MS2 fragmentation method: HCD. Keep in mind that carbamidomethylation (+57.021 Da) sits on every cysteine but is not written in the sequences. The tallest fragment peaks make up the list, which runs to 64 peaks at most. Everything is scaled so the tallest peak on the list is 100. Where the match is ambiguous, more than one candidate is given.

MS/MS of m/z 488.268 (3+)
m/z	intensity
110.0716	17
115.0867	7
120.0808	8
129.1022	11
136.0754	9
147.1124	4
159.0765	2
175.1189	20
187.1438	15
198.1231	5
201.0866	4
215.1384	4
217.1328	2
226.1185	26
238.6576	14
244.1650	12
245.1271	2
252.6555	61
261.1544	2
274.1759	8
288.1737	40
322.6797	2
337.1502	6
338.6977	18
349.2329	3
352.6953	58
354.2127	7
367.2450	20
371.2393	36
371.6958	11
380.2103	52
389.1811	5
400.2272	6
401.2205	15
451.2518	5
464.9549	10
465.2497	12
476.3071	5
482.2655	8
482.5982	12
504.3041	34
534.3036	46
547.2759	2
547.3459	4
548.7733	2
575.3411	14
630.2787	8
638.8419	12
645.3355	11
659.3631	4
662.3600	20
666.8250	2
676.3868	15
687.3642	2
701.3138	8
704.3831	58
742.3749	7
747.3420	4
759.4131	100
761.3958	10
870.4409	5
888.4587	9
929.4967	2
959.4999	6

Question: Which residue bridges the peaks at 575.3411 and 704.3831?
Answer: The step is 129.0420; glutamate (E) has residue mass 129.0426 and matches it.

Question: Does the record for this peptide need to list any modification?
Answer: No, there is none to report.

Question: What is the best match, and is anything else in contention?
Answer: RPIHAEPQYPVR (almost certain)

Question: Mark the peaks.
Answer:
immonium H 110.07
immonium Y 136.08
y1 175.12
int(PQ-CO) 198.12
int(AE) 201.09
int(PQ) 226.12
b4²⁺ 252.66
b5²⁺ 288.17
b3-H2O 349.23
b6²⁺ 352.70
y3-NH3 354.21
b3 367.25
y3 371.24
y6-NH3²⁺ 371.70
y6²⁺ 380.21
int(PQY) 389.18
b7²⁺ 401.22
b8²⁺ 465.25
a4 476.31
precursor-H2O³⁺ 482.27
precursor-H2O³⁺ M+1 482.60
b4 504.30
y4 534.30
a5 547.35
b5 575.34
y5-NH3 645.34
y5 662.36
a6 676.39
b6 704.38
y6 759.41
y7-H2O 870.44
y7 888.46
b8 929.50
y8 959.50